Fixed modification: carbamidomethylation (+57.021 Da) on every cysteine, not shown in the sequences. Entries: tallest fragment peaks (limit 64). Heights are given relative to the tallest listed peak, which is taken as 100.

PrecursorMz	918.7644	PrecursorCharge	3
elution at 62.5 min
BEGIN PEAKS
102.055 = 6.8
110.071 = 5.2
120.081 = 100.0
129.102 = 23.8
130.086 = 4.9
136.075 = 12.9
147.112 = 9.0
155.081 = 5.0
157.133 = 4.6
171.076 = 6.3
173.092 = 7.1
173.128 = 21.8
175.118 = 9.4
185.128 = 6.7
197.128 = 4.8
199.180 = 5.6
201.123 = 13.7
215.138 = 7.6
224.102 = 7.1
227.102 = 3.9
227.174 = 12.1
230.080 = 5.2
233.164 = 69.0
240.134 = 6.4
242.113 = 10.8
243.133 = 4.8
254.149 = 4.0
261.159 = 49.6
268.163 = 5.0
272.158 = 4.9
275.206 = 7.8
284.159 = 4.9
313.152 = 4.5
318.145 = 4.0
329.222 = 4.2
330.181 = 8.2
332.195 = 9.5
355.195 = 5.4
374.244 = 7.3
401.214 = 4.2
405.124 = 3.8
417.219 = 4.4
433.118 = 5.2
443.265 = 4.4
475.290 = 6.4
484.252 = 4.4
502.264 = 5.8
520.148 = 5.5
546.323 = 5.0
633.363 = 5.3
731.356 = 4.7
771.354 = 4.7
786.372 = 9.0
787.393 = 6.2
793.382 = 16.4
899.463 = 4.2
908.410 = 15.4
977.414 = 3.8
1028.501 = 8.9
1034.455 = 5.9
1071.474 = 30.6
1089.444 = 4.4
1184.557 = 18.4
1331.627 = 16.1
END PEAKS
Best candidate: FLATSIASSDDDSLFIYDCSAAEKK
Certainty: near certain, 99%
Modified residues: only the fixed ones
Elemental formula: C120H184N28O44S
Error: -1.0 ppm
Bonds covered: 12 of 24
Protein match: tRNA (guanine-N(7)-)-methyltransferase non-catalytic subunit WDR4 (WDR4, P57081)
Residues: 22-46
Observed mass: 2753.271 Da
Residues whose order the peaks leave open: F1-L2, T4-I6, A7-L14, C19-S20, A22-E23
Labelled peaks:
- imm. E, 102.055
- imm. F, 120.081
- y1-H2O, 129.102
- y1-NH3, 130.086
- imm. Y, 136.075
- y1, 147.112
- internal AT-H2O, 155.081
- internal LA-CO, 157.133
- internal AT, 173.092
- internal SI-CO, 173.128
- internal LA, 185.128
- internal SI, 201.123
- a2, 233.164
- internal SIA-H2O, 254.149
- b2, 261.159
- internal SIA, 272.158
- y2, 275.206
- b3, 332.195
- internal LFI, 374.244
- internal SSDD, 405.124
- internal SDDD, 433.118
- y4, 475.290
- b5-H2O, 502.264
- y5, 546.323
- b6, 633.363
- y7, 793.382
- y8, 908.410
- y9, 1071.474
- y10, 1184.557
- y11, 1331.627

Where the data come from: Sample source (organism): Homo sapiens. The sample: strain: SW480; material: cells; health: colon carcinoma; treatment: KP1339; extract: cytoplasmic fraction; method: Q Exactive shotgun proteomics. Digested with trypsin. Dissociation method: HCD.